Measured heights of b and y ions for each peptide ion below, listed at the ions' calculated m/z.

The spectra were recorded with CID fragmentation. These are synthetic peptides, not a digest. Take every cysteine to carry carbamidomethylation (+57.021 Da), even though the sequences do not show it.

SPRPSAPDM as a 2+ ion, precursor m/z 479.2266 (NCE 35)
```
150.058, 51 (y1)
185.092, 42 (b2)
263.143, 14 (b5²⁺)
265.085, 56 (y2)
341.193, 318 (b3)
347.188, 164 (b7²⁺)
362.138, 737 (y3)
387.184, 32 (y7²⁺)
404.701, 320 (b8²⁺)
433.175, 80 (y4)
435.711, 55 (y8²⁺)
438.246, 96 (b4)
520.207, 9 (y5)
525.278, 37 (b5)
596.315, 999 (b6)
617.260, 98 (y6)
693.368, 12 (b7)
773.361, 30 (y7)
808.395, 260 (b8)
870.414, 5 (y8)
```

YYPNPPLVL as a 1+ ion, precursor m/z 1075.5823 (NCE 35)
```
344.254, 1 (y3)
424.187, 4 (b3)
441.307, 13 (y4)
538.230, 651 (b4)
538.360, 651 (y5)
635.282, 12 (b5)
652.403, 11 (y6)
732.335, 12 (b6)
749.456, 999 (y7)
845.419, 57 (b7)
912.519, 10 (y8)
944.488, 416 (b8)
```

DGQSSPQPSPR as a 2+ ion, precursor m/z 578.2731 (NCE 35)
```
173.056, 8 (b2)
175.119, 10 (y1)
272.172, 106 (y2)
292.661, 2 (y5²⁺)
301.114, 88 (b3)
341.188, 19 (y6²⁺)
359.204, 47 (y3)
384.704, 5 (y7²⁺)
388.146, 73 (b4)
428.220, 2 (y8²⁺)
456.257, 718 (y4)
475.178, 240 (b5)
492.249, 71 (y9²⁺)
520.760, 31 (y10²⁺)
572.231, 4 (b6)
584.315, 5 (y5)
681.368, 999 (y6)
700.290, 298 (b7)
768.400, 215 (y7)
797.342, 30 (b8)
855.432, 259 (y8)
884.374, 85 (b9)
981.427, 6 (b10)
983.490, 4 (y9)
1040.512, 1 (y10)
```

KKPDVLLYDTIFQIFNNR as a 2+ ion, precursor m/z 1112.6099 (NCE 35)
```
403.205, 104 (y3)
469.277, 76 (b4)
550.273, 301 (y4)
568.345, 64 (b5)
634.325, 23 (y10²⁺)
663.357, 167 (y5)
681.429, 216 (b6)
717.406, 18 (b12²⁺)
772.399, 15 (y12²⁺)
781.435, 50 (b13²⁺)
791.416, 276 (y6)
794.513, 293 (b7)
878.475, 88 (y14²⁺)
911.511, 46 (b15²⁺)
938.484, 598 (y7)
957.577, 252 (b8)
968.533, 207 (b16²⁺)
984.515, 424 (y16²⁺)
1025.554, 120 (b17²⁺)
1048.562, 944 (y17²⁺)
1051.568, 237 (y8)
1072.604, 488 (b9)
1152.616, 599 (y9)
1173.651, 107 (b10)
1267.643, 692 (y10)
1286.735, 219 (b11)
1430.706, 999 (y11)
1433.804, 94 (b12)
1543.790, 703 (y12)
1561.862, 177 (b13)
1656.874, 418 (y13)
1674.947, 272 (b14)
1755.943, 233 (y14)
1822.015, 83 (b15)
1870.970, 152 (y15)
1936.058, 48 (b16)
1968.023, 464 (y16)
```

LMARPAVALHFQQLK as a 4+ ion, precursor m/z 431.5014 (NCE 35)
```
147.113, 2 (y1)
236.639, 2 (b4²⁺)
245.132, 28 (b2)
260.197, 1 (y2)
267.485, 1 (y6³⁺)
285.165, 1 (b5²⁺)
316.169, 2 (b3)
320.684, 1 (b6²⁺)
332.195, 4 (y5²⁺)
354.208, 6 (b10³⁺)
361.882, 3 (y9³⁺)
370.218, 4 (b7²⁺)
388.255, 3 (y3)
400.724, 6 (y6²⁺)
403.230, 12 (b11³⁺)
405.736, 3 (b8²⁺)
417.912, 8 (y11³⁺)
445.917, 2 (b12³⁺)
457.266, 3 (y7²⁺)
462.278, 1 (b9²⁺)
469.945, 11 (y12³⁺)
472.270, 3 (b4)
492.785, 7 (y8²⁺)
493.625, 999 (y13³⁺)
516.314, 6 (y4)
530.808, 3 (b10²⁺)
537.305, 505 (y14³⁺)
542.319, 5 (y9²⁺)
569.323, 1 (b5)
577.838, 4 (y10²⁺)
604.342, 1 (b11²⁺)
626.364, 5 (y11²⁺)
640.360, 1 (b6)
663.382, 9 (y5)
668.371, 2 (b12²⁺)
704.415, 1 (y12²⁺)
732.401, 5 (b13²⁺)
800.441, 2 (y6)
805.453, 1 (y14²⁺)
810.465, 2 (b8)
913.525, 1 (y7)
923.549, 1 (b9)
984.562, 1 (y8)
```

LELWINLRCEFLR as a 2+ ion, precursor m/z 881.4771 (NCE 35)
```
288.203, 6 (y2)
356.218, 118 (b3)
435.271, 241 (y3)
440.727, 8 (y6²⁺)
497.269, 73 (y7²⁺)
542.297, 130 (b4)
554.290, 66 (y8²⁺)
564.314, 27 (y4)
655.381, 25 (b5)
664.345, 57 (b10²⁺)
703.872, 69 (y10²⁺)
724.345, 292 (y5)
760.414, 999 (y11²⁺)
769.424, 139 (b6)
794.421, 174 (b12²⁺)
824.935, 185 (y12²⁺)
993.530, 16 (y7)
1038.609, 145 (b8)
1107.573, 44 (y8)
1198.640, 18 (b9)
1220.657, 43 (y9)
1327.683, 239 (b10)
1474.751, 63 (b11)
1519.820, 14 (y11)
1587.835, 147 (b12)
```

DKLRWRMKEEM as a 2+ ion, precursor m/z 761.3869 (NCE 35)
```
244.129, 2 (b2)
279.101, 1 (y2)
334.143, 1 (y5²⁺)
350.200, 1 (b5²⁺)
357.213, 6 (b3)
408.144, 2 (y3)
412.194, 1 (y6²⁺)
428.251, 5 (b6²⁺)
493.771, 4 (b7²⁺)
505.233, 2 (y7²⁺)
513.314, 18 (b4)
536.238, 19 (y4)
557.819, 56 (b8²⁺)
583.284, 19 (y8²⁺)
622.340, 87 (b9²⁺)
639.826, 42 (y9²⁺)
667.279, 20 (y5)
686.861, 137 (b10²⁺)
699.394, 10 (b5)
703.873, 999 (y10²⁺)
823.380, 14 (y6)
855.495, 19 (b6)
986.535, 6 (b7)
1009.459, 61 (y7)
1114.630, 1 (b8)
1165.561, 5 (y8)
1243.673, 1 (b9)
1278.645, 1 (y9)
1372.715, 1 (b10)
```

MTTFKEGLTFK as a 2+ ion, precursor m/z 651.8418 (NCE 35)
```
233.095, 62 (b2)
283.171, 3 (y5²⁺)
294.181, 90 (y2)
305.157, 2 (b5²⁺)
334.143, 48 (b3)
395.229, 120 (y3)
398.189, 1 (b7²⁺)
411.740, 56 (y7²⁺)
454.731, 11 (b8²⁺)
481.212, 45 (b4)
485.274, 98 (y8²⁺)
505.255, 28 (b9²⁺)
508.313, 41 (y4)
535.798, 999 (y9²⁺)
565.334, 342 (y5)
578.789, 26 (b10²⁺)
586.322, 890 (y10²⁺)
609.307, 83 (b5)
694.377, 494 (y6)
738.349, 155 (b6)
795.371, 67 (b7)
822.472, 477 (y7)
908.455, 119 (b8)
969.540, 445 (y8)
1009.502, 164 (b9)
1070.588, 457 (y9)
1156.571, 141 (b10)
1171.636, 128 (y10)
```

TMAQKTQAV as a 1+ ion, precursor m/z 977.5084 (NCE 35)
```
304.133, 34 (b3)
317.182, 2 (y3)
418.230, 9 (y4)
432.191, 186 (b4)
546.325, 176 (y5)
560.286, 230 (b5)
661.334, 450 (b6)
674.383, 83 (y6)
745.420, 179 (y7)
789.392, 516 (b7)
860.429, 999 (b8)
876.461, 4 (y8)
```